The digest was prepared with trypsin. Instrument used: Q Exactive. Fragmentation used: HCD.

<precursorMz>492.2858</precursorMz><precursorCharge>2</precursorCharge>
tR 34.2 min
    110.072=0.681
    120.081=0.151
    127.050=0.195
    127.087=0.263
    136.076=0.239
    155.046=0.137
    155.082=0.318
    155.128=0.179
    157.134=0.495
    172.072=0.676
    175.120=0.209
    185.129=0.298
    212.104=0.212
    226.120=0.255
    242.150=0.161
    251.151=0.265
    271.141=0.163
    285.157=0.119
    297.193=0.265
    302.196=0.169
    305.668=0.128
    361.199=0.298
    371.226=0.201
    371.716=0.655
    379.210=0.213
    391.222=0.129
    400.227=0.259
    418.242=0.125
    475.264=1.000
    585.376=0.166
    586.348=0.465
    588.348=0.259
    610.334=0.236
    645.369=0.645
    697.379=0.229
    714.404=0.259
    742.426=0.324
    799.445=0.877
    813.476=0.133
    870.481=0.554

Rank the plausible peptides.
IAGPGLGSGVR (confidence 99%)

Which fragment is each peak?
  475.264 y5
  799.445 y9
  371.716 y8^2+
  645.369 y7
  870.481 y10
  157.134 a2
  742.426 y8
  155.082 int GP
  185.129 b2
  127.087 int GP-28
  588.348 y6
  400.227 y9^2+
  226.120 int AGP
  212.104 int GPG
  175.120 y1
  242.150 b3
  391.222 y9-18^2+
  418.242 y4

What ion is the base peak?
The ion at m/z 475.264 is y5, corresponding to the last 5 residues (GSGVR), charge 1+.

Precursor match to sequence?
Computed m/z 492.2853, giving +1.1 ppm error.

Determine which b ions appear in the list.
b2 and b3.